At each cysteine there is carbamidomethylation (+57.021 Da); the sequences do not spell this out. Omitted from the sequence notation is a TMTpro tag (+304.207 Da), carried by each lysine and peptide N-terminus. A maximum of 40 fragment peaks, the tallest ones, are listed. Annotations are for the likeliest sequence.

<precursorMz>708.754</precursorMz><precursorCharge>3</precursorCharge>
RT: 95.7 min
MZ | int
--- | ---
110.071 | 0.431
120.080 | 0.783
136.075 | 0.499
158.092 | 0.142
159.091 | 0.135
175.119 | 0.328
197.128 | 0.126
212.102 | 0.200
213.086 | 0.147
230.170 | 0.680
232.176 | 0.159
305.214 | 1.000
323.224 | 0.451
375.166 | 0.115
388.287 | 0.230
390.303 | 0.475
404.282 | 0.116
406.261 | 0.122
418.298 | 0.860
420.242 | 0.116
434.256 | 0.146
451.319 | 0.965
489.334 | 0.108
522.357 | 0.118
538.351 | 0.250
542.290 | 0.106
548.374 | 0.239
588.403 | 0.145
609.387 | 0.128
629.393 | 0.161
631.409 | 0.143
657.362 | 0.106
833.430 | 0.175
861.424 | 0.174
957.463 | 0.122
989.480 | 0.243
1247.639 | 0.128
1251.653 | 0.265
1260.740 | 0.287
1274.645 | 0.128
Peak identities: immonium F 120.080, immonium Y 136.075, tag ion 305.214, internal PNY 375.166, a1 390.303, b1 418.298, y1 451.319, y2 548.374, b3 629.393
Sequence: LPNYFVRPDLGPK
Confidence: 65%
Alternatives: IVANARPPGELQSRRR (10%); other (25%)
Another sequence also explains some of the peaks.
Neutral mass: 2123.240 Da

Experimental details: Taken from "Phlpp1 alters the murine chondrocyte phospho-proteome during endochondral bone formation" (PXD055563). The sample analysed here came from Mus musculus. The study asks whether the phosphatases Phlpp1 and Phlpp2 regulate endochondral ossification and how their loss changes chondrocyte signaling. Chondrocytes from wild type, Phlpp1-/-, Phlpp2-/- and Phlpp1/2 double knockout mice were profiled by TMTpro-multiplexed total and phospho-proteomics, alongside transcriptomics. Recorded for this sample: material: chondrocytes; extract: total protein (unenriched); fraction: 09. The proteins underwent trypsin digestion. Instrument: Orbitrap Fusion Lumos.